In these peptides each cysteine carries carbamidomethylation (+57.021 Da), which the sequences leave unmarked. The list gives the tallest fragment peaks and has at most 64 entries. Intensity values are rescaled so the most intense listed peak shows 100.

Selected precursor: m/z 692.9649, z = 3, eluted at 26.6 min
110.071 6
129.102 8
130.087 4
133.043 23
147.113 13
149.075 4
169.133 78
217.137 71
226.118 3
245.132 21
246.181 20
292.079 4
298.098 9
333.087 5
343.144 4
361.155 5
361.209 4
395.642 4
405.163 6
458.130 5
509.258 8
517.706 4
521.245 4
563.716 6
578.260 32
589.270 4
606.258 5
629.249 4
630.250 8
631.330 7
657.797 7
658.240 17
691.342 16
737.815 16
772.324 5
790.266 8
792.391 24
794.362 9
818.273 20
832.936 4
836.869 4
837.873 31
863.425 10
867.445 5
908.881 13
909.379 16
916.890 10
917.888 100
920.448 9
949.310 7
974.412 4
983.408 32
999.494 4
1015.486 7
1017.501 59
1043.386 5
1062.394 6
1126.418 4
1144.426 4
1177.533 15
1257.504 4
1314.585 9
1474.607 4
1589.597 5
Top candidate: not identified

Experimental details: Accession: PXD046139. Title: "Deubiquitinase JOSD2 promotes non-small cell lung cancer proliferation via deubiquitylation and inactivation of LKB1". The sample was sourced from Homo sapiens. Digestion was done with trypsin. Instrument: Q Exactive Plus (fragmentation by HCD).